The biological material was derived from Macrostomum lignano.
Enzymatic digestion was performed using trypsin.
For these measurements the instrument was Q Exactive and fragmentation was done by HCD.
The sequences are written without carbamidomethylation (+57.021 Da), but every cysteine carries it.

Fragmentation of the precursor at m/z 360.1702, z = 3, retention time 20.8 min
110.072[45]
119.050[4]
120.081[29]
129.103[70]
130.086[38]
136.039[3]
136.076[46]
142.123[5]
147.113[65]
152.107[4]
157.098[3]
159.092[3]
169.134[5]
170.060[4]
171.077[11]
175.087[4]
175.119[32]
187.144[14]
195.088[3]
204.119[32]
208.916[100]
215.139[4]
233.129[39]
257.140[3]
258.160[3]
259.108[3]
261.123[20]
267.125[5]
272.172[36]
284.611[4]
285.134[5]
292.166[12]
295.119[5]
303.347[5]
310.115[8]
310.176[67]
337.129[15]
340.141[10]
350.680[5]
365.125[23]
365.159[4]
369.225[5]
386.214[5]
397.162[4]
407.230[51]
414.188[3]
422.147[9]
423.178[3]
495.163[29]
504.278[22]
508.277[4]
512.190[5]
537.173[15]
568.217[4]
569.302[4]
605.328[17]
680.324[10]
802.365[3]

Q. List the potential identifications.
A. NFHGDTPYK (prob. 0.98)

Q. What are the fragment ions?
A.
129.103 → y1-H2O
310.176 → y2
147.113 → y1
407.230 → y3
136.076 → imm. Y
110.072 → imm. H
130.086 → y1-NH3
204.119 → y3(2+)
120.081 → imm. F
292.166 → y2-H2O
680.324 → y6
310.115 → int HGD
508.277 → y4

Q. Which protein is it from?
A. Calreticulin (BOX15_Mlig004264g3, A0A267FN87), residues 120 to 128.

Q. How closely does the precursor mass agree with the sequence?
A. Compared with the calculated m/z (360.1699), the error amounts to +0.8 ppm.

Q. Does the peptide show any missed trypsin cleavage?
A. No site was missed.